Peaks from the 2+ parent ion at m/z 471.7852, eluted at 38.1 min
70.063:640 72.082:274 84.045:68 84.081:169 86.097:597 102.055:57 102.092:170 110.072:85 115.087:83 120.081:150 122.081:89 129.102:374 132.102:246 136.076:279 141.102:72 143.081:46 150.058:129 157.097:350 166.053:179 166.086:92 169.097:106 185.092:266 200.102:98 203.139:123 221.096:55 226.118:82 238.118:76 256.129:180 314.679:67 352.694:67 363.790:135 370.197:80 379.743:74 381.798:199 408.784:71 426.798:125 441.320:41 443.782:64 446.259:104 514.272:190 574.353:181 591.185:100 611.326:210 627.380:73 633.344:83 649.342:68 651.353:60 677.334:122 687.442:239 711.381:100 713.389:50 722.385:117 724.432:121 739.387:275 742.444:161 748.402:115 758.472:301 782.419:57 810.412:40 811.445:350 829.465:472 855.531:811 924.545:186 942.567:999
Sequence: SPALKKADI 0.99
Formula: C42H75N11O13
Calculated monoisotopic mass: 941.5546 Da
Error: +1.3 ppm
Matched intensity: 45%
Bond coverage: 6 of 8
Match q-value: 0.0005
Order not fixed by the main ion series: K6-D8
Assignments:
  942.567 p
  855.531 y8
  70.063 imm P
  86.097 imm L/I
  157.097 a2
  758.472 y7
  185.092 b2
  132.102 y1
  687.442 y6
  574.353 y5
  256.129 b3
  84.081 imm K-NH3
  446.259 y4
  238.118 b3-H2O
  379.743 y7^2+
  441.320 internal ALKK

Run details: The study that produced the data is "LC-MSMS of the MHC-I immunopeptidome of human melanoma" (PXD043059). Material from Homo sapiens was analysed. Experimental condition: extract: MHC class I immunoprecipitated peptides. These peptides were analyzed without prior protease digestion. Measurements were performed with orbitrap as the instrument.